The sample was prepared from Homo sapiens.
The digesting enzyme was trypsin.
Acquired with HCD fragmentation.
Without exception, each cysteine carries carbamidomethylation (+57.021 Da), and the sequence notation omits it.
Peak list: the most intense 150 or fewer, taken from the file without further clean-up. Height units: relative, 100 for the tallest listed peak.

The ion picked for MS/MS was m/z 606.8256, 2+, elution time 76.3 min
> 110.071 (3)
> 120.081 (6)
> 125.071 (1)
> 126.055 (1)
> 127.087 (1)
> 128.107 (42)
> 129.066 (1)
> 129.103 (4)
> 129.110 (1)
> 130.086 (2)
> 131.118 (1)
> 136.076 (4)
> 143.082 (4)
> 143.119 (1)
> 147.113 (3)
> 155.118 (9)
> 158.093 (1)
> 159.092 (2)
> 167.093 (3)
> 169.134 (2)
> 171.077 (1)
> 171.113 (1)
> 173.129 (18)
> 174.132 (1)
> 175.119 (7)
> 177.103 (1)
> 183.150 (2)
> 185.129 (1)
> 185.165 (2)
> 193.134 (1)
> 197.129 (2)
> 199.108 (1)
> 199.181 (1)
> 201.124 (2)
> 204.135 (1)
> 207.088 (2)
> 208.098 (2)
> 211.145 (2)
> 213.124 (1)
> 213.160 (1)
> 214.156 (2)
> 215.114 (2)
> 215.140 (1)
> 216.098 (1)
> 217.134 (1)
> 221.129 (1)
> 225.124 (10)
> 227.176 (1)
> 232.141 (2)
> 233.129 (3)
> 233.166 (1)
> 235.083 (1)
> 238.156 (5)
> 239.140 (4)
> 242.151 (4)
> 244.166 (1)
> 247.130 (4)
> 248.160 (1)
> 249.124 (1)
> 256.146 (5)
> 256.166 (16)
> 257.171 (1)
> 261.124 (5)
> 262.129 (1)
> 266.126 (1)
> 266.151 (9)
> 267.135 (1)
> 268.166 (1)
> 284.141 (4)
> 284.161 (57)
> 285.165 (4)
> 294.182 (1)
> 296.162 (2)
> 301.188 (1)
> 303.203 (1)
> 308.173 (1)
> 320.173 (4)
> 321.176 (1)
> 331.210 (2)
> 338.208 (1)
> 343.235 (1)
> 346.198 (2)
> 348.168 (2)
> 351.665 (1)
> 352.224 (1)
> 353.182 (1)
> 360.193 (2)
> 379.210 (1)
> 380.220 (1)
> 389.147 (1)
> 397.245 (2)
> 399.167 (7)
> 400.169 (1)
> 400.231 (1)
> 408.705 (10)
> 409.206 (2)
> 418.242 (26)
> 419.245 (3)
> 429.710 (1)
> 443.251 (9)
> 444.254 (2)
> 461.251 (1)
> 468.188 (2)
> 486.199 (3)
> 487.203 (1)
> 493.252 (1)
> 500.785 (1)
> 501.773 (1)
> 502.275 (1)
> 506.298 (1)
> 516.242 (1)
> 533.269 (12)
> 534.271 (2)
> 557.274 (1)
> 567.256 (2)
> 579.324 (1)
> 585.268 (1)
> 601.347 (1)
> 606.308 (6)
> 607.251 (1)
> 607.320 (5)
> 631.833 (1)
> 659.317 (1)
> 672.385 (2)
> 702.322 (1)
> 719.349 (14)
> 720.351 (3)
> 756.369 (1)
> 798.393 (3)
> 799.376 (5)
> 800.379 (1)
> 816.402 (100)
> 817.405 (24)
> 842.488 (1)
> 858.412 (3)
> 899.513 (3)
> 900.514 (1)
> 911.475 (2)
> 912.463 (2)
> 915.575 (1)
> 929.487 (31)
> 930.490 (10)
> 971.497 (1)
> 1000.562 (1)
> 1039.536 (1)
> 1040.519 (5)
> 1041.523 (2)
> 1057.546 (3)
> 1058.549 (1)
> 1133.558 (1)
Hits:
- [Acetyl]-IQLPWDSVGR: 99%
Molecular formula: C55H85N15O16; Theoretical neutral mass: 1211.6299 Da; Precursor error: +5.6 ppm; Explained intensity: 68%; Organism: Homo sapiens; Measured neutral mass: 1211.637 Da; Stretches of unproven order: none
Identified fragments: y1 (175.12), y2 (232.14), y3 (331.21), y4 (418.24), y5 (533.27), y5 2+ (267.14), y6 (719.35), y7 (816.40), y7 2+ (408.71), y8 (929.49), y9 (1057.55), b2 (284.16), b3 (397.25), y1-NH3 (158.09), y2-NH3 (215.11), y4-H2O (400.23), y5-NH3 (516.24), y6-NH3 (702.32), y6-NH3 2+ (351.67), y7-H2O (798.39), y7-NH3 (799.38), y8-H2O (911.48), y8-NH3 (912.46), y9-H2O (1039.54), y9-NH3 (1040.52), b2-H2O (266.15), b3-NH3 (380.22), a1 (128.11), a2 (256.17), int. LP-CO (183.15), int. LP (211.15), int. QL-CO (214.16), int. QL (242.15), int. PW-CO (256.15), int. PW (284.14), int. WDS (389.15), int. PWD (399.17), int. PWDS (486.20), int. PWDSV (585.27), imm(W) (159.09), a1 isotope (129.11), a2 isotope (257.17), b2 isotope (285.17), int. PWD isotope (400.17), y7 2+ isotope (409.21), y4 isotope (419.25), int. PWDS isotope (487.20), y5 isotope (534.27), y6 isotope (720.35), y7-NH3 isotope (800.38), y7 isotope (817.41), y8 isotope (930.49), y9-NH3 isotope (1041.52), y9 isotope (1058.55)